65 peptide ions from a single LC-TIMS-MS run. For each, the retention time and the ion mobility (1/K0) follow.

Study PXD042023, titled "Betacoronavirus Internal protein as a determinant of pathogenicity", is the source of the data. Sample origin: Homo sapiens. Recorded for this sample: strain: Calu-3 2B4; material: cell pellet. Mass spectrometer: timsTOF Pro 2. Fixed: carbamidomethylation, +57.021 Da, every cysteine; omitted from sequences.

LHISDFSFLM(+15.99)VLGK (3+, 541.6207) RT 54.9 min; 1/K0 = 0.814
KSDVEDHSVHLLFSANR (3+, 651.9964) RT 26.2 min; 1/K0 = 0.873
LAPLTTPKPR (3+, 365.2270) RT 18.3 min; 1/K0 = 0.742
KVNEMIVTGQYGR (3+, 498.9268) RT 22.6 min; 1/K0 = 0.832
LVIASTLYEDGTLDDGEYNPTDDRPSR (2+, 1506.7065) RT 41.6 min; 1/K0 = 1.498
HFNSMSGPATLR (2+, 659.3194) RT 19.9 min; 1/K0 = 0.950
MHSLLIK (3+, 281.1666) RT 18.2 min; 1/K0 = 0.690
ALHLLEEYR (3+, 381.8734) RT 28.3 min; 1/K0 = 0.748
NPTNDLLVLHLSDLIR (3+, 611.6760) RT 50.1 min; 1/K0 = 0.919
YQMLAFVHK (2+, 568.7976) RT 30.8 min; 1/K0 = 0.912
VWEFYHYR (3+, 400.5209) RT 31.3 min; 1/K0 = 0.739
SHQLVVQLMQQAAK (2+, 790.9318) RT 33.6 min; 1/K0 = 1.083
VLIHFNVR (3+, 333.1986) RT 28.3 min; 1/K0 = 0.736
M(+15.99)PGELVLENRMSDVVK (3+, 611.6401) RT 40.8 min; 1/K0 = 0.864
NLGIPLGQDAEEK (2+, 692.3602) RT 34.0 min; 1/K0 = 0.981
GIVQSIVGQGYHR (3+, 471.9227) RT 30.3 min; 1/K0 = 0.804
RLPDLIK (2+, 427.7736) RT 23.7 min; 1/K0 = 0.837
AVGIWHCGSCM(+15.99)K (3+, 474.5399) RT 17.4 min; 1/K0 = 0.758
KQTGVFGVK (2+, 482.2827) RT 12.7 min; 1/K0 = 0.821
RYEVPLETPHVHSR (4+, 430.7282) RT 19.8 min; 1/K0 = 0.762
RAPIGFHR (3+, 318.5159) RT 9.9 min; 1/K0 = 0.684
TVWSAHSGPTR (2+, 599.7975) RT 13.3 min; 1/K0 = 0.901
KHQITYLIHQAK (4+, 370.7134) RT 12.9 min; 1/K0 = 0.733
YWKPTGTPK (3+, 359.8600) RT 15.4 min; 1/K0 = 0.757
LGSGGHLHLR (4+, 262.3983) RT 11.2 min; 1/K0 = 0.658
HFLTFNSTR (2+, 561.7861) RT 23.1 min; 1/K0 = 0.898
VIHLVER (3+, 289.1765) RT 15.0 min; 1/K0 = 0.699
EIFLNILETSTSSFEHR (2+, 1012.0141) RT 49.3 min; 1/K0 = 1.246
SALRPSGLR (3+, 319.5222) RT 12.4 min; 1/K0 = 0.725
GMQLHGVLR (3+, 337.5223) RT 20.7 min; 1/K0 = 0.711
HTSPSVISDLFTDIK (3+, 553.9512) RT 44.1 min; 1/K0 = 0.863
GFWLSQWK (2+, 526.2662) RT 42.6 min; 1/K0 = 0.857
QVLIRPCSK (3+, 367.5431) RT 13.5 min; 1/K0 = 0.729
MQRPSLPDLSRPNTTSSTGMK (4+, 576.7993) RT 28.2 min; 1/K0 = 0.918
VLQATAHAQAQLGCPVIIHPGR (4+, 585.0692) RT 30.6 min; 1/K0 = 0.930
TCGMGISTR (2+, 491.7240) RT 15.2 min; 1/K0 = 0.834
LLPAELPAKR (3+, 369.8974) RT 23.3 min; 1/K0 = 0.744
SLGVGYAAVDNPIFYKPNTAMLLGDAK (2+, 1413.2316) RT 48.1 min; 1/K0 = 1.466
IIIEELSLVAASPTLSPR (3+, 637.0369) RT 50.7 min; 1/K0 = 0.971
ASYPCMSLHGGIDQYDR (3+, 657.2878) RT 32.3 min; 1/K0 = 0.884
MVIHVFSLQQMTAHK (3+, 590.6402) RT 36.9 min; 1/K0 = 0.867
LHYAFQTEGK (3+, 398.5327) RT 18.4 min; 1/K0 = 0.710
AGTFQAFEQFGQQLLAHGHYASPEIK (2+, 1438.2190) RT 48.1 min; 1/K0 = 1.494
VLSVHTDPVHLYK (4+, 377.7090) RT 26.8 min; 1/K0 = 0.764
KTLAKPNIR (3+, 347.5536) RT 8.6 min; 1/K0 = 0.721
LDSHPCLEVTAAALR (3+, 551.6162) RT 33.8 min; 1/K0 = 0.823
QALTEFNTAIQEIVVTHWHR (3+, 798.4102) RT 47.5 min; 1/K0 = 1.039
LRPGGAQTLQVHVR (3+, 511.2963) RT 18.7 min; 1/K0 = 0.866
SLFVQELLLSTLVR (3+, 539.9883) RT 56.4 min; 1/K0 = 0.834
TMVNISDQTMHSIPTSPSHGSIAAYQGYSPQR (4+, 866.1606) RT 36.9 min; 1/K0 = 1.081
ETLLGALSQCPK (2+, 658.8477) RT 35.7 min; 1/K0 = 0.978
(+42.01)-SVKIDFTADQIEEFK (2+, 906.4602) RT 37.6 min; 1/K0 = 1.129
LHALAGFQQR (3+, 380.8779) RT 19.9 min; 1/K0 = 0.706
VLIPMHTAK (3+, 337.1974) RT 19.9 min; 1/K0 = 0.725
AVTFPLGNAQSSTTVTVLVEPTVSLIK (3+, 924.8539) RT 52.8 min; 1/K0 = 1.188
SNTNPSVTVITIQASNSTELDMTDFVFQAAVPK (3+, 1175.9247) RT 54.4 min; 1/K0 = 1.180
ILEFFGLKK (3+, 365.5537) RT 38.5 min; 1/K0 = 0.717
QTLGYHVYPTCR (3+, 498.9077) RT 22.3 min; 1/K0 = 0.856
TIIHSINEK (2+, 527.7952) RT 14.1 min; 1/K0 = 0.870
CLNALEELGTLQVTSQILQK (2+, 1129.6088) RT 51.9 min; 1/K0 = 1.407
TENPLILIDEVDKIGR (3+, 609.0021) RT 48.5 min; 1/K0 = 0.931
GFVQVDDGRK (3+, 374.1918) RT 15.2 min; 1/K0 = 0.685
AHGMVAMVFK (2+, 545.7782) RT 27.2 min; 1/K0 = 0.889
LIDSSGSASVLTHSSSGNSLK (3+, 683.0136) RT 26.8 min; 1/K0 = 0.994
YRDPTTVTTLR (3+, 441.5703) RT 21.1 min; 1/K0 = 0.774